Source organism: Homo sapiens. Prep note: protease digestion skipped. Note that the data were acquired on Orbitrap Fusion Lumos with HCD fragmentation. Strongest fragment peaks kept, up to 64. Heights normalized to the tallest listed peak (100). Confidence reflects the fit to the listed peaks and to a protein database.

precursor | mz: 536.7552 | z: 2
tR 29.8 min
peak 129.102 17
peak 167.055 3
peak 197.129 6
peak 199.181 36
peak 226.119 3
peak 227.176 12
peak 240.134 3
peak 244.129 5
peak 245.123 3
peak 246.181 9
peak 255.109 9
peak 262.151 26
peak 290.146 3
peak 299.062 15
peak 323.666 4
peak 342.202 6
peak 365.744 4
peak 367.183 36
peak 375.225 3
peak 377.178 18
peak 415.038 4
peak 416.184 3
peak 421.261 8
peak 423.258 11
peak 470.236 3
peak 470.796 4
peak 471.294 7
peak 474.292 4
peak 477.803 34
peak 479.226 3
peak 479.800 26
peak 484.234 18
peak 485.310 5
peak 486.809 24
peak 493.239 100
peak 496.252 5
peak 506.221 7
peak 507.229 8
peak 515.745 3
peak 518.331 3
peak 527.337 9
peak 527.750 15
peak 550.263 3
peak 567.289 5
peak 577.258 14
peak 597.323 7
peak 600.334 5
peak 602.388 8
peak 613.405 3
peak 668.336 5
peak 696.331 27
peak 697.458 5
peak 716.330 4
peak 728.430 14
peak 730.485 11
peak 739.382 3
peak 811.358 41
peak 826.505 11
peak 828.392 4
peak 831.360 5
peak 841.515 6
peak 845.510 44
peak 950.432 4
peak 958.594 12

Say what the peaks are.
y2: 262.151
y3: 377.178
y4: 506.221
y5: 577.258
y6²⁺: 367.183
b4: 496.252
b5: 567.289
b6: 696.331
b7: 811.358
b8²⁺: 484.234
y2-NH3: 245.123
y6-NH3: 716.330
y7-NH3: 831.360
y7-NH3²⁺: 416.184
b4-NH3: 479.226
b5-NH3: 550.263
b8-NH3: 950.432
a2: 197.129
a6: 668.336
precursor-H2O²⁺: 527.750

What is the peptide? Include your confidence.
[-17.0265]-QIDRAEDRS
Certainty: 0.99
Not ruled out: nothing close
Another precursor seems to contribute: ILDKKVEKV, 2+, precursor 536.34. Ions: b2 227.176, y2 246.181, b3 342.202, y3 375.225, y4 474.292, y5 602.388, b6 697.458, y6 730.485, b7 826.505, y7 845.510, y8 958.594